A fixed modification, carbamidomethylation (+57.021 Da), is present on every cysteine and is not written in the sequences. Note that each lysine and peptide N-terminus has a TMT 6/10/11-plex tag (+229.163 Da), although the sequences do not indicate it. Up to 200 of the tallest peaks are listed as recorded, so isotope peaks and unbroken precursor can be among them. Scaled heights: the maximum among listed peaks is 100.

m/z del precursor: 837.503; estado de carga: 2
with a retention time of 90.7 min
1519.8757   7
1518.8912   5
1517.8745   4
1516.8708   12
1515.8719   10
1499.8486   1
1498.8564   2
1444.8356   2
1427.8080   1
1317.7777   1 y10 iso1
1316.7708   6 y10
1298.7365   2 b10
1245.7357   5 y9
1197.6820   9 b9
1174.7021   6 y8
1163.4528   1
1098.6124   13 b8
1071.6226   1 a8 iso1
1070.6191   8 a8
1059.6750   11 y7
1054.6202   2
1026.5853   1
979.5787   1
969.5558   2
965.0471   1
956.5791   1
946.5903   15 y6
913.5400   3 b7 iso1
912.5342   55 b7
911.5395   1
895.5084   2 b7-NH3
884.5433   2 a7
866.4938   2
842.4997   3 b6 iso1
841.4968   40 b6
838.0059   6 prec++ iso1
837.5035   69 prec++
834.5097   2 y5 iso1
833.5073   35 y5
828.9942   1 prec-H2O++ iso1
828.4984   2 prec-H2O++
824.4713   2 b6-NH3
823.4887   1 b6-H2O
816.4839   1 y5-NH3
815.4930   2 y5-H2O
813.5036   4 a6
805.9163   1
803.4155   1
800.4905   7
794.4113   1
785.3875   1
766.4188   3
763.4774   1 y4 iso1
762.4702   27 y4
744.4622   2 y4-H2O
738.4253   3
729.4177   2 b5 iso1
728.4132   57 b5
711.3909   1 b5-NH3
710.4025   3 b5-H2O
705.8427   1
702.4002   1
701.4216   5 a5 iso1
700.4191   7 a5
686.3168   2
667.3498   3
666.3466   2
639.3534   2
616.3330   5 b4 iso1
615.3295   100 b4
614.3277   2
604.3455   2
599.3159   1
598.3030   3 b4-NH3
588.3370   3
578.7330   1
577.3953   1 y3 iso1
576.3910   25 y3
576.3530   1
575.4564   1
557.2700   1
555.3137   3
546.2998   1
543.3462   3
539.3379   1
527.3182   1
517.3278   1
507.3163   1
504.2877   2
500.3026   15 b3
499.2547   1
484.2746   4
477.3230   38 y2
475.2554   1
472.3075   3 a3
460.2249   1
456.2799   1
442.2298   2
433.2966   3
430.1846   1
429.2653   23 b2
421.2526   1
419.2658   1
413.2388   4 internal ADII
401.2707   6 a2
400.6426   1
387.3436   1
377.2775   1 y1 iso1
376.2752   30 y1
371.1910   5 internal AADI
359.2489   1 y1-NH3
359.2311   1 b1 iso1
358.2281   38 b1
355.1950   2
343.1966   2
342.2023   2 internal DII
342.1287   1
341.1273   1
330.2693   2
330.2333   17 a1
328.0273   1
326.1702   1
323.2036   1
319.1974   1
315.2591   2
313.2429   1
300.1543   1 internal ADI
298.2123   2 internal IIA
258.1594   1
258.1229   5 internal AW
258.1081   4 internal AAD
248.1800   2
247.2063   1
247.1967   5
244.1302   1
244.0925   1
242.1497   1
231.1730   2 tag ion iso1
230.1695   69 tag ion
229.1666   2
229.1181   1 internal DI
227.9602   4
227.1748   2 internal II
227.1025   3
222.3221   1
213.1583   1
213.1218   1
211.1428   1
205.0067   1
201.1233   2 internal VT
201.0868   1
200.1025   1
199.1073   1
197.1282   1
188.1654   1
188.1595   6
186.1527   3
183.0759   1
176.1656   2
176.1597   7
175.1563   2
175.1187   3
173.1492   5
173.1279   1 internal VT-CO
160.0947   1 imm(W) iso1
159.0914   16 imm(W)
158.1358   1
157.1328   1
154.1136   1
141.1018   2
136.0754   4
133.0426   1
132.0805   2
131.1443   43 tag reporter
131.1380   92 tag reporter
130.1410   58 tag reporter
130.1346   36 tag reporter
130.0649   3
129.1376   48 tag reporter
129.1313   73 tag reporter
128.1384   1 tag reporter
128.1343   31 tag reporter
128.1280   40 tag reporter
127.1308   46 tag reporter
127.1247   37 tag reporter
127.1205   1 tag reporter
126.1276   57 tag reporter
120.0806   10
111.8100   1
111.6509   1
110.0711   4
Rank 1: QAADIIAWVTK
Probability: 0.99
Molecular formula: C72[13C]8H130N16[15N]2O20
Monoisotopic mass: 1672.9918 Da
Intensity explained: 86%
Bonds covered: 10 of 10
Species: Drosophila melanogaster

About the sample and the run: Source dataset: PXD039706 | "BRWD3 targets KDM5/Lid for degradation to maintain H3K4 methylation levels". Species sampled: Drosophila melanogaster. Sample details: material: embryos; time: 18-24 h after egg laying; extract: anti-HA immunoprecipitation; mixed conditions: BRWD3-HA IP and Oregon-R control IP, 3 replicates each. Protein cleavage by trypsin. MS2 spectra: HCD, acquired on Orbitrap Fusion.